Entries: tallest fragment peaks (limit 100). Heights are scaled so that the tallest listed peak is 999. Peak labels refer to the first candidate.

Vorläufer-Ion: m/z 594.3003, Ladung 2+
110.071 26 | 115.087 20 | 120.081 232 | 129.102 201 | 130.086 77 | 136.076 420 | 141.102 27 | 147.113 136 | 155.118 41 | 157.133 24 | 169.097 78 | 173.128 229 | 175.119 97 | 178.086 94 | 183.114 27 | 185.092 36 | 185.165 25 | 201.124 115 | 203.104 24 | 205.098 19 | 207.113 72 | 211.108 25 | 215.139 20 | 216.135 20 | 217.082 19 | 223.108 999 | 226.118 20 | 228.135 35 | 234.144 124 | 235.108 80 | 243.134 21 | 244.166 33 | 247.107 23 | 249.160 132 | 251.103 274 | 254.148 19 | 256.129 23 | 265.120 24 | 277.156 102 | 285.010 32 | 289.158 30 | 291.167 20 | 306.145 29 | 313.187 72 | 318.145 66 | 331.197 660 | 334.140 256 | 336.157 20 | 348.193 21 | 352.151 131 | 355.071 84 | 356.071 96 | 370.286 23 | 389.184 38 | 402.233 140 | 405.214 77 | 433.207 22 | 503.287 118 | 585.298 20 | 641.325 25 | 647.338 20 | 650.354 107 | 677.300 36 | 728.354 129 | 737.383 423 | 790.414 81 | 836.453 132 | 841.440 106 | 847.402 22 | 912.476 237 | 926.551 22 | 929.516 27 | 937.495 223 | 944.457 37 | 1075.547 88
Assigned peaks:
immonium F 120.08
y1-H2O 129.10
y1-NH3 130.09
immonium Y 136.08
int(AP-CO) 141.10
y1 147.11
int(AP) 169.10
int(TV-CO) 173.13
int(TV-H2O) 183.11
int(PS) 185.09
int(TV) 201.12
int(SF-CO) 207.11
y2-H2O 216.14
a2 223.11
y2 234.14
int(SF) 235.11
int(YT-H2O) 247.11
b2 251.10
int(APS) 256.13
int(YT) 265.12
y3-H2O 313.19
int(SFT-H2O) 318.15
y3 331.20
b3-H2O 334.14
int(SFT) 336.16
b3 352.15
y4 402.23
b4-H2O 433.21
y5 503.29
p-H2O++ 585.30
y6 650.35
y7 737.38
y8 836.45
y9 937.50
Potential peptides:
* SYTVSFTAPSK | very strong
Modifications: none; Elemental formula: C54H82N12O18; Monoisotopic mass: 1186.5870 Da; Explained intensity: 73%; Bond coverage: 9 of 10; From protein: Subtilisin-like protease SBT1.7 (A0A3Q7FB69); Location: 1454-1464; Protein's organism: Solanum lycopersicum; Observed mass: 1186.586 Da

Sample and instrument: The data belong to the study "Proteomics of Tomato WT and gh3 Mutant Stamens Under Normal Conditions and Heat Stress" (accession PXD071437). The biological material was derived from Solanum lycopersicum. Sample details: strain: Micro-Tom; material: stamens from 10 mm floral buds. Proteins were subjected to digestion with trypsin. Recorded on Q Exactive.